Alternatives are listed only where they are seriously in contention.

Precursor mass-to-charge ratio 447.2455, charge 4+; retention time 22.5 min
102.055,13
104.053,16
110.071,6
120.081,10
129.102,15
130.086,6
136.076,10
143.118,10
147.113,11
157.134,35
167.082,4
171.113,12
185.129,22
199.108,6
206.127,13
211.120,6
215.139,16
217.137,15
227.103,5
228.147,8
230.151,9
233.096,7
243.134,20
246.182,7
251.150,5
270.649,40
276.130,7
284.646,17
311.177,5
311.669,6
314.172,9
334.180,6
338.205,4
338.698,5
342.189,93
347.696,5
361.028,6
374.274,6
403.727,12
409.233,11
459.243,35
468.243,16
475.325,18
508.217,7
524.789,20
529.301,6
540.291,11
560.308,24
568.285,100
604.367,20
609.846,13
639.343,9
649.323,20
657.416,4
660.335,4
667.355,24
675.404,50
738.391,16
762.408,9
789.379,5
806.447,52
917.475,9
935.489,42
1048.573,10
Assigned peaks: {"y(1) +K": 147.113, "y(2) +V": 246.182, "y(3) +K": 374.274, "y(4) +T": 475.325, "y(5) +E": 604.367, "y(6) +A": 675.404, "y(6)^2": 338.205, "y(7) +M": 806.447, "y(7)^2": 403.727, "y(8) +E": 935.489, "y(8)^2": 468.243, "y(9) +L": 1048.573, "y(9)^2": 524.789, "y(10)^2 +A": 560.308, "y(11)^2 +V": 609.846, "b(2) +AR": 228.147, "b(3) +N": 342.189, "b(5) +PE": 568.285, "b(5)^2": 284.646, "b(6) +V": 667.355, "b(6)^2": 334.180, "b(7) +A": 738.391, "y(1)-H2O": 129.102, "y(1)-NH3": 130.086, "y(8)-H2O": 917.475, "y(8)-H2O^2": 459.243, "b(2)-NH3": 211.120, "b(5)-NH3^2": 276.130, "a(5)": 540.291, "int VA-CO": 143.118, "int AL-CO": 157.134, "int VA": 171.113, "int AL": 185.129, "int PE-CO": 199.108, "int LE-CO": 215.139, "int PE": 227.103, "int TK": 230.151, "int LE": 243.134, "int ALE": 314.172, "imm E": 102.055, "imm M": 104.053}
Rank 1: ARNPEVALEMAETKVK (0.99)
PTMs: none
Intensity explained: 80%
Source protein: H(2)/formate:CoB-CoM heterodisulfide,ferredoxin reductase subunit B1 (hdrB1, Q6LY38)
Measured neutral mass: 1784.953 Da
Stretches of unproven order: A1-R2, P4-E5

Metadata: Species in the dataset: Nitratidesulfovibrio vulgaris str. Hildenborough and Methanococcus maripaludis S2. Sample details: treatment: monoculture; material: whole cells; medium: CCMA medium, anaerobic, 37 °C; time: stationary phase. The proteins underwent trypsin digestion. The spectra come from Orbitrap Exploris 480, and fragmentation was by HCD.